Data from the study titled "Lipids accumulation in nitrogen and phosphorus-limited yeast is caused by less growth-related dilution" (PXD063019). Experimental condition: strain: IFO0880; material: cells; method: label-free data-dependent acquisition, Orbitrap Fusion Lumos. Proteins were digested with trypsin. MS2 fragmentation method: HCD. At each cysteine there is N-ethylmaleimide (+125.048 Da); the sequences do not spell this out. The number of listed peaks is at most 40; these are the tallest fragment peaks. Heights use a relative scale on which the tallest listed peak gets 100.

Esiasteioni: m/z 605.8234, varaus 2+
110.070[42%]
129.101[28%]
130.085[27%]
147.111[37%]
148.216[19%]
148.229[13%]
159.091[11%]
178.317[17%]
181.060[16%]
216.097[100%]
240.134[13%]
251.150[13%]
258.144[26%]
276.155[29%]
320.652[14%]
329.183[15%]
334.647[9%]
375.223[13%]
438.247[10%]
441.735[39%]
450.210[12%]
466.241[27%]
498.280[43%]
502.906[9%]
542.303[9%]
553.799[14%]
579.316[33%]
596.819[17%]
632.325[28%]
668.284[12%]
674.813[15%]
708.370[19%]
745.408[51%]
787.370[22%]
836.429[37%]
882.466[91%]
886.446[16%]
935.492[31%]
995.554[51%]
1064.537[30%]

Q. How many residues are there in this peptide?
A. 10 amino acid residues.

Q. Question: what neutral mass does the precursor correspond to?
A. Applying (m/z − 1.00728) × 2 yields 1209.632 Da.

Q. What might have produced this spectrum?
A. SQLHLEQVEK (prob. 99%)

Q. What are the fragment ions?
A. 110.070 -> imm H | 129.101 -> y1-H2O | 130.085 -> y1-NH3 | 147.111 -> y1 | 216.097 -> b2 | 251.150 -> int. LH | 258.144 -> y2-H2O | 276.155 -> y2 | 329.183 -> b3 | 375.223 -> y3 | 438.247 -> a4 | 441.735 -> y7(2+) | 466.241 -> b4 | 498.280 -> y8(2+) | 553.799 -> y9-NH3(2+) | 579.316 -> b5 | 596.819 -> precursor-H2O(2+) | 632.325 -> y5 | 708.370 -> b6 | 745.408 -> y6 | 836.429 -> b7 | 882.466 -> y7 | 935.492 -> b8 | 995.554 -> y8 | 1064.537 -> b9

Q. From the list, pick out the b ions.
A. b2, b3, b4, b5, b6, b7, b8 and b9.

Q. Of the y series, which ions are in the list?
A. y1, y2, y3, y5, y6, y7 and y8.

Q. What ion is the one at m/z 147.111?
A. m/z 147.111 represents y1, namely the last residue (K), charge 1+.